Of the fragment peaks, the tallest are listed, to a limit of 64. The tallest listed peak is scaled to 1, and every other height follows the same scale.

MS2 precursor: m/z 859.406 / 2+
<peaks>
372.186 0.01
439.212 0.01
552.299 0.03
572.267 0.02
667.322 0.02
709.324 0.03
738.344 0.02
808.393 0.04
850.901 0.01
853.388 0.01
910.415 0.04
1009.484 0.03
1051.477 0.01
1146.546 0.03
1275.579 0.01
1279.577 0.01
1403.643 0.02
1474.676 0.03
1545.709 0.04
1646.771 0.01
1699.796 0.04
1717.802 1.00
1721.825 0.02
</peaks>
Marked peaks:
| m/z | ion |
|---|---|
| 1717.802 | precursor |
| 808.393 | b9 |
| 910.415 | y8 |
| 1545.709 | y15 |
| 709.324 | b8 |
| 1146.546 | y10 |
| 1474.676 | y14 |
| 1009.484 | y9 |
| 552.299 | y4 |
| 1403.643 | y13 |
| 572.267 | b7 |
| 667.322 | y5 |
| 1275.579 | y11 |
| 372.186 | b5 |
| 1279.577 | b14 |
| 1646.771 | y16 |
| 850.901 | precursor-17^2 |
| 439.212 | y3 |
| 853.388 | y7 |
| 1051.477 | b12 |
Best candidate: ATAAGAEHVGADDLYEK
Probability: 0.99
Elemental formula: C73H112N20O28
Monoisotopic mass: 1716.7955 Da
Bond coverage: 13 of 16
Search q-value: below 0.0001
Protein: Large ribosomal subunit protein uL1 (rplA, B8H0P3)
Position in protein: 85-101
Measured neutral mass: 1716.797 Da
Peptide ends: one end was not made by the enzyme
Order taken from the database: A11-D12, Y15-K17

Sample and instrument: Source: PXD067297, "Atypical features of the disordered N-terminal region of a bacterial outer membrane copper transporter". Derived from Caulobacter vibrioides NA1000. The sample: strain: NA1000; medium: PYE. Proteins were subjected to digestion with trypsin. MS used: timsTOF Pro.